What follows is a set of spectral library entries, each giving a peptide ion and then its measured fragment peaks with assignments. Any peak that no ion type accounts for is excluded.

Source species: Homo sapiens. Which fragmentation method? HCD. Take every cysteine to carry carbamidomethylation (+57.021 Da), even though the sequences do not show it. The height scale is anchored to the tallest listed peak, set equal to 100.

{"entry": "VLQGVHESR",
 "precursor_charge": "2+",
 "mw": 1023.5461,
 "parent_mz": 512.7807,
 "mz_array": [110.0714, 175.1191, 185.1648, 186.0876, 213.1594, 242.1498, 262.1509, 264.6295, 285.1543, 299.1698, 341.2178, 342.6746, 370.2473, 391.1924, 397.6989, 398.1917, 398.2379, 406.7035, 463.2456, 503.7722, 504.2661, 528.2523, 627.3231, 667.3137, 684.3416, 763.4094, 794.3898, 795.3743, 812.3992, 925.4846],
 "intensity_array": [4, 9, 73, 2, 22, 11, 26, 9, 4, 2, 6, 6, 2, 12, 45, 78, 4, 18, 44, 5, 2, 47, 11, 2, 100, 3, 11, 26, 98, 9],
 "assignment": ["immonium H", "y1", "a2", "int(QG)", "b2", "int(LQ)", "y2", "y4++", "int(QGV)", "int(LQG)", "b3", "y6++", "a4", "y3", "y7-H2O++", "y7-NH3++", "b4", "y7++", "y8++", "precursor-H2O++", "precursor-NH3++", "y4", "y5", "y6-NH3", "y6", "b7", "y7-H2O", "y7-NH3", "y7", "y8"]}
Est. probability: 0.99

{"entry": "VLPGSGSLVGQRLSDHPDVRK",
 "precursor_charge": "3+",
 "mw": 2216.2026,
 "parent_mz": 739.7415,
 "mz_array": [110.0717, 129.1024, 130.0863, 147.1125, 185.1650, 213.1590, 242.1143, 376.2150, 402.2808, 570.3214, 598.3190, 614.3654, 669.0229, 704.3712, 706.7150, 751.4213, 753.9034, 882.4822, 925.9927, 954.5094, 1003.0324, 1003.5322],
 "intensity_array": [7, 3, 2, 3, 28, 8, 2, 4, 19, 2, 2, 2, 100, 4, 3, 14, 3, 2, 11, 12, 33, 51],
 "assignment": ["immonium H", "y1-H2O", "y1-NH3", "y1", "a2", "b2", "int(PGS)", "y6++", "y3", "a7", "b7", "y5", "y19+++", "y12++", "y20+++", "y6", "y13++", "y16++", "y17++", "y18++", "y19++", "y19++ isotope"]}
Est. probability: 0.99